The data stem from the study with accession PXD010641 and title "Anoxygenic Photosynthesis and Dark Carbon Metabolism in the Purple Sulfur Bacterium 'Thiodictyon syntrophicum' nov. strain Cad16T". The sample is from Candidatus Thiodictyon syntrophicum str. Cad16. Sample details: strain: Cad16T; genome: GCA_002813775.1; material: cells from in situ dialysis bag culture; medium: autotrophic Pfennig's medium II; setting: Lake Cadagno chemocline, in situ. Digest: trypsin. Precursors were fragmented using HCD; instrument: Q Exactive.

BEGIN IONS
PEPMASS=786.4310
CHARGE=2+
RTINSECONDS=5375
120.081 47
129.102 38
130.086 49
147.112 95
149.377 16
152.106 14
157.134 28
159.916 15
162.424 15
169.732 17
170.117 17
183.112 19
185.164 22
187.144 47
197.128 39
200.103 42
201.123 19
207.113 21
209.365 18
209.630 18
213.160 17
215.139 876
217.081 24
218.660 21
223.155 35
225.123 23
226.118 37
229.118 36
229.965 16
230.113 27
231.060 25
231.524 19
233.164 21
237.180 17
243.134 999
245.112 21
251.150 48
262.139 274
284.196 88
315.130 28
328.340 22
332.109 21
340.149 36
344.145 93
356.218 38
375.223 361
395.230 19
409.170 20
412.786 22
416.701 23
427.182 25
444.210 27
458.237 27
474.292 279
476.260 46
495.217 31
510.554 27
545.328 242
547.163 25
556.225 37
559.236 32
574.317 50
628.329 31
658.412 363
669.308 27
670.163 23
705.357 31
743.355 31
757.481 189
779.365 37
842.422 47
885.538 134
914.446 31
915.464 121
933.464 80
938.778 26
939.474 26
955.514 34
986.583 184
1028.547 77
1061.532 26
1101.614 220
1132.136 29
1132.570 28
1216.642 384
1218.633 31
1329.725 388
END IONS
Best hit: IELDDTQVLAVLDK
ID confidence: 0.99
Modified residues: none
Calculated mass: 1570.8454 Da
Precursor error: +1.3 ppm
Intensity explained: 76%
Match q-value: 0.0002
Protein match: Glutamyl-tRNA amidotransferase (THSYN_20830, A0A2K8UIA4)
Protein's organism: Candidatus Thiodictyon
Stretches of unproven order: I1-E2
Peak labels:
129.102 y1-18
130.086 y1-17
147.112 y1
185.164 internal VL-28
201.123 internal LD-28
213.160 internal VL
215.139 a2
217.081 internal DT
225.123 b2-18
229.118 internal LD
230.113 internal TQ
231.060 internal DD
243.134 b2
245.112 y2-17
262.139 y2
284.196 internal VLA
332.109 internal DDT
344.145 internal LDD
356.218 b3
375.223 y3
444.210 internal DTQV
474.292 y4
545.328 y5
658.412 y6
669.308 b6-18
757.481 y7
885.538 y8
914.446 b8
986.583 y9
1101.614 y10
1216.642 y11
1329.725 y12
Further peaks fit a co-eluting peptide: HLPQPGDGLLAQAQDLMAAGDLK (3+, m/z 787.07): b2 251.150, b4 476.260, y6 574.317, y7 705.357, b9 915.464, y9 933.464, b10 1028.547, y10 1061.532, y11 1132.570